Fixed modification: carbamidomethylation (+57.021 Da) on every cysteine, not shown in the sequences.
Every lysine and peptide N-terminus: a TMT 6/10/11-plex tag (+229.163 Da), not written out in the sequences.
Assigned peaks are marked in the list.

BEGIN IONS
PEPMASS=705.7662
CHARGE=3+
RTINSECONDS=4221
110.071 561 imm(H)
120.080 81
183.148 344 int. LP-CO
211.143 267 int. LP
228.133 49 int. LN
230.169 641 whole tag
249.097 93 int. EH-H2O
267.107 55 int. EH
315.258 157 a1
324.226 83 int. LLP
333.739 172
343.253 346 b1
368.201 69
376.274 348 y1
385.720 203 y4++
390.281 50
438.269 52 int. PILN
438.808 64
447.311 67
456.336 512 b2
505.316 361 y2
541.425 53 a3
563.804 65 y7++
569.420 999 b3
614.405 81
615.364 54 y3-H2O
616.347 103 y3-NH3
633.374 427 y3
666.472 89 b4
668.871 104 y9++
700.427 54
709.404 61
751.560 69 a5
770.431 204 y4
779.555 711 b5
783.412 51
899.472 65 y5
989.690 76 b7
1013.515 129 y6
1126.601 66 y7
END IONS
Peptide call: ILLPLPILNEHQEK
How sure: 99%
Formula: C93[13C]8H169N21[15N]2O25
Explained intensity: 91%
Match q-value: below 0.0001
Source protein: XIAP-associated factor 1 (Xaf1, Q5NBU8)
Position in protein: 246-259
Taxon: Mus musculus
Observed mass: 2114.277 Da

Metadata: The origin of the sample is Mus musculus. The proteins had been digested by trypsin. Spectra from Q Exactive Plus, fragmentation method HCD.